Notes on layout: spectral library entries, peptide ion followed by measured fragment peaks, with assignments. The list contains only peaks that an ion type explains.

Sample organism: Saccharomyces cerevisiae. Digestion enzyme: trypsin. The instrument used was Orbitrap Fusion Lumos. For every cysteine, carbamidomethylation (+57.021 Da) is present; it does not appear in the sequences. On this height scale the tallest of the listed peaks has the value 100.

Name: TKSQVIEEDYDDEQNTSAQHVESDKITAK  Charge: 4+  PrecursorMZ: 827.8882
> 315.166 17 "SQV internal"
> 319.198 19 "y_3"
> 394.124 15 "DYD internal"
> 487.206 15 "IEED internal"
> 515.757 16 "b_9(2+)"
> 544.309 38 "b_5"
> 657.393 44 "b_6"
> 707.371 91 "y_13(2+)"
> 712.318 17 "b_12(2+)"
> 757.894 55 "y_14(2+)"
> 758.396 71 "y_14(2+) M+1"
> 786.437 21 "b_7"
> 814.916 80 "y_15(2+)"
> 815.417 100 "y_15(2+) M+1"
> 823.386 40 "precursor-H2O(4+)"
> 823.637 68 "precursor-NH3(4+)"
> 823.888 56 "precursor-NH3(4+) M+1"
> 870.434 46 "y_16-NH3(2+)"
> 878.946 44 "y_16(2+)"
> 879.446 56 "y_16(2+) M+1"
> 990.544 20 "y_9"
> 992.467 21 "y_18-NH3(2+)"
> 1000.982 38 "y_18(2+)"
> 1030.505 34 "b_9"
> 1049.486 17 "y_19-H2O(2+)"
> 1058.493 42 "y_19(2+)"
> 1127.608 23 "y_10"
> 1193.569 15 "b_10"
> 1262.061 16 "y_22(2+)"
> 1308.595 28 "b_11"
> 1423.620 16 "b_12"
Confidence in the match: secure

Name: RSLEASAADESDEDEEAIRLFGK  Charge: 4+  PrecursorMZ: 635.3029
> 204.134 7 "y_2"
> 245.077 15 "DE internal"
> 313.667 19 "b_6-H2O(2+)"
> 349.185 23 "b_7-H2O(2+)"
> 393.710 9 "b_8(2+)"
> 486.268 19 "b_4"
> 557.305 29 "b_5"
> 589.315 9 "y_10(2+)"
> 620.388 7 "y_5"
> 626.326 40 "b_6-H2O"
> 630.802 10 "precursor-H2O(4+)"
> 631.053 19 "precursor-NH3(4+)"
> 644.337 45 "b_6"
> 653.836 14 "y_11(2+)"
> 687.380 9 "a_7"
> 711.349 34 "y_12(2+)"
> 715.374 80 "b_7"
> 754.866 82 "y_13(2+)"
> 786.411 20 "b_8"
> 804.510 10 "y_7"
> 810.382 14 "y_14-H2O(2+)"
> 819.387 39 "y_14(2+)"
> 867.896 12 "y_15-H2O(2+)"
> 876.901 100 "y_15(2+)"
> 901.438 22 "b_9"
> 903.413 8 "y_16-H2O(2+)"
> 903.916 10 "y_16-H2O(2+) M+1"
> 912.419 59 "y_16(2+)"
> 947.938 12 "y_17(2+)"
Confidence in the match: secure